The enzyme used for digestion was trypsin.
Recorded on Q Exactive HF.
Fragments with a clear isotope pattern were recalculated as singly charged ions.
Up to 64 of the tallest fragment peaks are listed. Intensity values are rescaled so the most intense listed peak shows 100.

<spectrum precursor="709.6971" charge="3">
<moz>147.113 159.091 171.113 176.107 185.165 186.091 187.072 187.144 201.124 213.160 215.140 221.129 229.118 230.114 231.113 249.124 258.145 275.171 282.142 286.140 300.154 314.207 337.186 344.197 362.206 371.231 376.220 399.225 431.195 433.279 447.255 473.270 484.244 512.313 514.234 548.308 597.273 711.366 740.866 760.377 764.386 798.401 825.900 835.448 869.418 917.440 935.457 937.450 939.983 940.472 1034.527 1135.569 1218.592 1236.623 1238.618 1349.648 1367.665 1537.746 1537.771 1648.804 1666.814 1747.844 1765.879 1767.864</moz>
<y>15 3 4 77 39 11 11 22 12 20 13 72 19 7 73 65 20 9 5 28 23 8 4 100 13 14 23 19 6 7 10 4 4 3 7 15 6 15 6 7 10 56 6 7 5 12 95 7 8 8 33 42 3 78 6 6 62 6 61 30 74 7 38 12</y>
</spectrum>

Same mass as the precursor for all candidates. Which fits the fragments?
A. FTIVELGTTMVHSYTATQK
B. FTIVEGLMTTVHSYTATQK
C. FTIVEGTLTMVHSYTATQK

Best fit: B
Matching b and y ions: 16 for A, 18 for B and 16 for C.

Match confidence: 0.99
Assigned peaks:
m/z 147.113: y1
m/z 275.171: y2
m/z 376.220: y3
m/z 447.255: y4
m/z 548.308: y5
m/z 711.366: y6
m/z 798.401: y7
m/z 935.457: y8
m/z 1034.527: y9
m/z 1135.569: y10
m/z 1236.623: y11
m/z 1367.665: y12
m/z 1537.771: y14
m/z 1666.814: y15
m/z 1765.879: y16
m/z 939.983: y17++
m/z 249.124: b2
m/z 362.206: b3
m/z 258.145: y2-NH3
m/z 917.440: y8-H2O
m/z 1349.648: y12-H2O
m/z 760.377: y14-H2O++
m/z 1648.804: y15-H2O
m/z 231.113: b2-H2O
m/z 344.197: b3-H2O
m/z 221.129: a2
m/z 171.113: internal-GL
m/z 185.165: internal-IV-CO
m/z 187.072: internal-EG
m/z 187.144: internal-TI-CO
m/z 201.124: internal-TV
m/z 213.160: internal-IV
m/z 215.140: internal-TI
m/z 229.118: internal-VE
m/z 230.114: internal-TQ
m/z 286.140: internal-VEG
m/z 300.154: internal-EGL
m/z 314.207: internal-TIV
m/z 399.225: internal-IVEG
m/z 431.195: internal-EGLM